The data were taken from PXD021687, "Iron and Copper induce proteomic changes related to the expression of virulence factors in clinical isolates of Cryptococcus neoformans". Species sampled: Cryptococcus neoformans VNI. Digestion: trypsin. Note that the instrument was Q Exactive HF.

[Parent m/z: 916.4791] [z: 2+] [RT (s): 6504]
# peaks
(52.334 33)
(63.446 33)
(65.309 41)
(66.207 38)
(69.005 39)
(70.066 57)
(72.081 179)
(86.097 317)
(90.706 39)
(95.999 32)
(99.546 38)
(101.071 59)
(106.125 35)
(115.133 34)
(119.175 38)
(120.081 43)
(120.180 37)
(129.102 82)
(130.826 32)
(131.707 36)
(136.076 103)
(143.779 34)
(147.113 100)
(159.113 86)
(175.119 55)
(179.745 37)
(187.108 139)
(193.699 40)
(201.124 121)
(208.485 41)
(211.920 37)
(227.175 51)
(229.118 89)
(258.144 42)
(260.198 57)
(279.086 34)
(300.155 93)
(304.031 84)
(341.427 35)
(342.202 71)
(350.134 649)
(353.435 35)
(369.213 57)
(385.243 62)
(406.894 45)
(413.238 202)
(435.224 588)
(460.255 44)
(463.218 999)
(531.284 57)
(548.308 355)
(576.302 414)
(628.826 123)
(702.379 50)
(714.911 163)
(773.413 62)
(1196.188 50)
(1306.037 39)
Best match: YADIIPGVNDTADNLLK (good)
PTMs: none
Error: +4.0 ppm
Intensity explained: 71%
Protein: Inositol-3-phosphate synthase (INO1, J9VYL3)
Location: 268-284
Taxon: Cryptococcus neoformans
Precursor neutral mass: 1830.944 Da
Residues the ladder does not order: Y1-D3, P6-L15
Matched peaks: 147.11 [y(1)], 260.20 [y(2)], 628.83 [y(12)(2+)], 350.13 [b(3)], 463.22 [b(4)], 576.30 [b(5)], 129.10 [y(1)-18], 435.22 [a(4)], 548.31 [a(5)], 201.12 [internal DI-28], 227.18 [internal II], 229.12 [internal DI], 300.16 [internal ADI], 342.20 [internal DII], 413.24 [internal ADII], 70.07 [P immonium], 72.08 [V immonium], 86.10 [L/I immonium], 136.08 [Y immonium]